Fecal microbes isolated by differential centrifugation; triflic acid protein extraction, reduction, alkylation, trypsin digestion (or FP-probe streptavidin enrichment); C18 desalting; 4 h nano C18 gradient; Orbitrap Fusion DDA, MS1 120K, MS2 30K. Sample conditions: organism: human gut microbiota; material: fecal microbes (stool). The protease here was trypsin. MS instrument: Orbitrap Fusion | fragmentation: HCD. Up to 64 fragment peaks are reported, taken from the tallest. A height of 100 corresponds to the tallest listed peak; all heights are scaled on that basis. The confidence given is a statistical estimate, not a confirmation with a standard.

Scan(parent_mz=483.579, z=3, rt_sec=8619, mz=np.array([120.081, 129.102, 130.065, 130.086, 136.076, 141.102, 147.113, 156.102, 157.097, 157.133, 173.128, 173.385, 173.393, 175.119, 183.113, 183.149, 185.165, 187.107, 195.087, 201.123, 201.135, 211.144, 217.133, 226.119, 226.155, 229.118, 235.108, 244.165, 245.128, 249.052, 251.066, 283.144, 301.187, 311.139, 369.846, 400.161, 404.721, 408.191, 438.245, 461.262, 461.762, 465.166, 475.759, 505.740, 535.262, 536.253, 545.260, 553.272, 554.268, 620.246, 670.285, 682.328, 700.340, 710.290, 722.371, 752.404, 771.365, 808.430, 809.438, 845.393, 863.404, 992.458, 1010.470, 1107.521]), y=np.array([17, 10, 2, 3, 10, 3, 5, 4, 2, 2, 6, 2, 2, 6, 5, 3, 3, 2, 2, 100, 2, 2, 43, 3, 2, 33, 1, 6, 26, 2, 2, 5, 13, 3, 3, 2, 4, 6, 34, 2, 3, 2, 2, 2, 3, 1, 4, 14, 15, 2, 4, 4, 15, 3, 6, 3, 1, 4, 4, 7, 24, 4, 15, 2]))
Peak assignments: y1+ +K at 147.113, y2+ +P at 244.165, y3+ +G at 301.187, y4+ +H at 438.245, y5+ +D at 553.272, y6+ +F at 700.340, y7+ +Y at 863.404, y8+ +F at 1010.470, y8++ at 505.740, y9+ +P at 1107.521, y9++ at 554.268, y9+++ at 369.846, b2+ +DI at 229.118, y1-H2O+ at 129.102, y1-NH3+ at 130.086, y2-H2O+ at 226.155, y5-H2O+ at 535.262, y6-H2O+ at 682.328, y7-H2O+ at 845.393, y8-H2O+ at 992.458, y9-H2O++ at 545.260, a2+ at 201.123, IP-CO internal at 183.149, HG internal at 195.087, IP internal at 211.144, PF-CO internal at 217.133, PF internal at 245.128, FY-CO internal at 283.144, FY internal at 311.139, FDH internal at 400.161, PFY internal at 408.191, PFYFD internal at 670.285, F immonium at 120.081, Y immonium at 136.076
Sequences that fit:
  DIIPFYFDHGPK [99%]
Theoretical neutral mass: 1447.7136 Da
Backbone bonds with an ion: 10 of 11
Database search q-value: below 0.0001
Precursor neutral mass: 1447.715 Da
Stretches of unproven order: D1-I2